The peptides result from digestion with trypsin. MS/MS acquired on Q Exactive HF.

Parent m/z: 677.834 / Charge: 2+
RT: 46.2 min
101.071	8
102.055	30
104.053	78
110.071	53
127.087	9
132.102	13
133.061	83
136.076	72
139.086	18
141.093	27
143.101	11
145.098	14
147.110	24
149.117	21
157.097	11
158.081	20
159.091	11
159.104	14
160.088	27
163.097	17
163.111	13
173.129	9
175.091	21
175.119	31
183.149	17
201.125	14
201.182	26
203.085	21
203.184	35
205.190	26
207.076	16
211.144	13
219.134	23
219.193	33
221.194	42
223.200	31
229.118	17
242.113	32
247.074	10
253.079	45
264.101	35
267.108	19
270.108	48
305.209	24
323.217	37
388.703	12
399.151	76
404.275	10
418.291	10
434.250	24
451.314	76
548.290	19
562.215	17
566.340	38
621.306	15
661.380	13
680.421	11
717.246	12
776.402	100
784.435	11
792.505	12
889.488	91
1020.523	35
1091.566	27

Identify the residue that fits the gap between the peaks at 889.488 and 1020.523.
The separation is 131.035, consistent with methionine (M) at residue mass 131.040.

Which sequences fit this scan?
[iTRAQ8plex]-ENLDLMAMN [very high]

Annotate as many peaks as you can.
102.055 Imm-E; 104.053 Imm-M; 133.061 y1; 247.074 y2-NH3; 264.101 y2; 305.209 intact tag; 434.250 b1; 548.290 b2; 661.380 b3; 776.402 b4; 889.488 b5; 1020.523 b6; 1091.566 b7

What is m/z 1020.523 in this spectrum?
That's b6 at m/z 1020.523, in other words the first 6 residues (ENLDLM), charge 1+.

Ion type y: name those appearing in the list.
y1 and y2.